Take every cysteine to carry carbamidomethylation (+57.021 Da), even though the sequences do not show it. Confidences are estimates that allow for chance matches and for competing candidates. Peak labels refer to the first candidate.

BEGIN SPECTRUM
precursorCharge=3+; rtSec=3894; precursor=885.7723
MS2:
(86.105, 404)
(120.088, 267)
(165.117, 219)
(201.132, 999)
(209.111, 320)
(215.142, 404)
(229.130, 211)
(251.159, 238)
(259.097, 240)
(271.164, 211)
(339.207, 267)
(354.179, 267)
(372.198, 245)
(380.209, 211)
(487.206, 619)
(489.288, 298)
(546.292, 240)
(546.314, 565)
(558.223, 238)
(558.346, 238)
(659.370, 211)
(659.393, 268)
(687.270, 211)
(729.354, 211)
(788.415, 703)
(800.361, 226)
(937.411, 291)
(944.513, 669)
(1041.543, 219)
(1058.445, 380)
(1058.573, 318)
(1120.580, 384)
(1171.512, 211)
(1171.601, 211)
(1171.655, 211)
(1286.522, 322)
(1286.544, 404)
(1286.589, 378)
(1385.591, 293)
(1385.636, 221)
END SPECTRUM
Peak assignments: 487.206 b(4), 546.292 y(6), 659.393 y(7), 788.415 y(8), 800.361 b(7), 937.411 b(8), 944.513 y(10), 1041.543 y(11)-NH3, 1058.573 y(11), 1171.512 b(10), 1171.655 y(12), 1286.544 b(11), 1385.636 b(12)
Best hit: DIEEIEAHAYDVVLNGVELGGGSIR
Estimated probability: 0.65
Competing matches: DLEEIEAHAYDVVLNGVELGGGSIR [0.35]
The sequence fits with Ile and with Leu.
Measured neutral mass: 2654.295 Da

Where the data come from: Sample details: organism: Helicobacter pylori. Proteolytic enzyme: trypsin.